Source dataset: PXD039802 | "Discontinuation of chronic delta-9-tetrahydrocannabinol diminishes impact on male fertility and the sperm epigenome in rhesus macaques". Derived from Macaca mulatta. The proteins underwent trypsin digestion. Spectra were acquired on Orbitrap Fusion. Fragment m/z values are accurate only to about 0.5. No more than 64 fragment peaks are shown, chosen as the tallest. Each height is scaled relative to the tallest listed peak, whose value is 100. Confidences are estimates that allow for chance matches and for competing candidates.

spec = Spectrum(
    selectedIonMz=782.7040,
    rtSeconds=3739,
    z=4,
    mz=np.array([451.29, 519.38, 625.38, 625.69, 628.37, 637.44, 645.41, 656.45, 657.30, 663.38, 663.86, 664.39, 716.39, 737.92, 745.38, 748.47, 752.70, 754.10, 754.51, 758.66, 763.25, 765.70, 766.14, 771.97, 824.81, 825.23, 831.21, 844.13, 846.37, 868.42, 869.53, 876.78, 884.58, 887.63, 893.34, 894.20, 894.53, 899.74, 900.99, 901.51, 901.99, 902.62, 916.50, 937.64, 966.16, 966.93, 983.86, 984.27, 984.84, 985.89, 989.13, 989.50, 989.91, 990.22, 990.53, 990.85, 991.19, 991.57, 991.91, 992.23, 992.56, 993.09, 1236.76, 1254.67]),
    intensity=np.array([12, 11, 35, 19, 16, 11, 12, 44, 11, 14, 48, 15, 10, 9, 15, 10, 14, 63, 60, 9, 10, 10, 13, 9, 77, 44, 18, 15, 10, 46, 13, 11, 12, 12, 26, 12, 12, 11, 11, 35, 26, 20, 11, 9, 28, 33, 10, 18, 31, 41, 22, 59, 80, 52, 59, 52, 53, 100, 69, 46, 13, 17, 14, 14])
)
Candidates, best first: {"[+304.2071]-TLHPDLGTDK[+304.2071]DK[+304.2071]EQWK[+304.2071]": "99%"}
Modified residues: a TMTpro tag on the N-terminus, a TMTpro tag on K10, a TMTpro tag on K12 and a TMTpro tag on K16
Chemical formula: C116[13C]28H231N27[15N]8O40
Backbone bonds with an ion: 8 of 15
Precursor neutral mass: 3126.787 Da
Order not shown by the fragments: T1-L2, P4-D5, L6-D9, K12-Q14
Peaks accounted for: 451.29 -> y1, 519.38 -> b2, 637.44 -> y2, 656.45 -> b3, 657.30 -> b3 isotope, 663.86 -> y8+++ or y5++, 754.51 -> y11+++, 824.81 -> y13+++, 844.13 -> b10++, 868.42 -> b5, 869.53 -> b5 isotope, 901.51 -> b11++, 937.64 -> y7++, 1236.76 -> y13++, 1254.67 -> b9